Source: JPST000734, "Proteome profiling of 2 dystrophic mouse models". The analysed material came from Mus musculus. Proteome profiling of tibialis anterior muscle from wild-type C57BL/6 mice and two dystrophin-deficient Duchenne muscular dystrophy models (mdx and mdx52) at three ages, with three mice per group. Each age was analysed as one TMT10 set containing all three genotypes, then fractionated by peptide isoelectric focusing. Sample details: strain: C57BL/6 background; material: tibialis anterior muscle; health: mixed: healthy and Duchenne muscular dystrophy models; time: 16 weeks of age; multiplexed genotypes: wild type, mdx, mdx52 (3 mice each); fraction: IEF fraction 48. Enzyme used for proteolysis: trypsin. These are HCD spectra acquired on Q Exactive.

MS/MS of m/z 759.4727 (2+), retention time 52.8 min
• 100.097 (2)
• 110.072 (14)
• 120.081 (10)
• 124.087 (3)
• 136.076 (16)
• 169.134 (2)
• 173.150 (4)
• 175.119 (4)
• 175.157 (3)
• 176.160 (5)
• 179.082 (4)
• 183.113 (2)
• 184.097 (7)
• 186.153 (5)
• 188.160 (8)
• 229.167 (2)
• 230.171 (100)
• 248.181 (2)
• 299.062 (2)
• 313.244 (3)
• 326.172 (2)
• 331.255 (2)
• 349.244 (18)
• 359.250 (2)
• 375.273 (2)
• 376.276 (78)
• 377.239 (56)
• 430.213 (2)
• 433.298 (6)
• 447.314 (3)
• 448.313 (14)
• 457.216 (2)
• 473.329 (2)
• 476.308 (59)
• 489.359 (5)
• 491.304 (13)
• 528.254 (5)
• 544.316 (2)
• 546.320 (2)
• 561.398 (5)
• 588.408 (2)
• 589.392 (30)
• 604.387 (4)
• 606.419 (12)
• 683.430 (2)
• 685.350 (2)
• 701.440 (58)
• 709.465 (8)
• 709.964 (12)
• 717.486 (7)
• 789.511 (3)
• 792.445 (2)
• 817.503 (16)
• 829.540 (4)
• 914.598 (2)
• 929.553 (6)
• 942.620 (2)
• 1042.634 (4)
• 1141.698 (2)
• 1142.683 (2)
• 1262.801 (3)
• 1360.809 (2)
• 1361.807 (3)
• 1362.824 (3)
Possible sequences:
  (tmt)-FVIK(succ)PIDK(tmt) (confidence 90%)
Theoretical neutral mass: 1516.9271 Da; Error: +2.5 ppm; Backbone bonds with an ion: 7 of 7; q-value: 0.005; Neutral mass: 1516.931 Da; Residues whose order the peaks leave open: none
Marked peaks: y1 at 376.276; y2 at 491.304; y3 at 604.387; y4 at 701.440; y5 at 929.553; y6 at 1042.634; y7 at 1141.698; b1 at 377.239; b2 at 476.308; b3 at 589.392; b4 at 817.503; y1-17 at 359.250; y4-18 at 683.430; a1 at 349.244; a2 at 448.313; a3 at 561.398; a4 at 789.511; internal K(succ)P at 326.172; imm F at 120.081; tag ion at 230.171